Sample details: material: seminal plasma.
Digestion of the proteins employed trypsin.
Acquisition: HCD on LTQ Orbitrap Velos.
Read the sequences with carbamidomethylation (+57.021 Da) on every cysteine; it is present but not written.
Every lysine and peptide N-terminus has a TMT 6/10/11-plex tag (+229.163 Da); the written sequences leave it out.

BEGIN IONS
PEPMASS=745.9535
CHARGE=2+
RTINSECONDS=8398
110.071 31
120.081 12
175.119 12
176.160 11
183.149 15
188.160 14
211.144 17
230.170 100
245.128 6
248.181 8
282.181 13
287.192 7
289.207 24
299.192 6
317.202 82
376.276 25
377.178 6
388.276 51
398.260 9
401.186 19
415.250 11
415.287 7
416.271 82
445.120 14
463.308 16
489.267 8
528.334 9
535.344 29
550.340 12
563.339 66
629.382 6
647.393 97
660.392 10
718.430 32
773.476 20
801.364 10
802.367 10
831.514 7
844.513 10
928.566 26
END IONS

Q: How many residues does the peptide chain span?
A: 10 residues.

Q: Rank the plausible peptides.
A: SVFPLAPSSK (prob. 99%)

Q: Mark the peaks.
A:
m/z 376.276: y1
m/z 463.308: y2
m/z 550.340: y3
m/z 647.393: y4
m/z 718.430: y5
m/z 831.514: y6
m/z 928.566: y7
m/z 317.202: b1
m/z 416.271: b2
m/z 563.339: b3
m/z 660.392: b4
m/z 773.476: b5
m/z 844.513: b6
m/z 629.382: y4-H2O
m/z 398.260: b2-H2O
m/z 289.207: a1
m/z 388.276: a2
m/z 535.344: a3
m/z 183.149: int PL-CO
m/z 211.144: int PL
m/z 245.128: int FP
m/z 282.181: int PLA
m/z 120.081: F immonium
m/z 230.170: whole tag

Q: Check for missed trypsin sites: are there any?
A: The peptide contains none.

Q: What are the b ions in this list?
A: b1, b2, b3, b4, b5 and b6.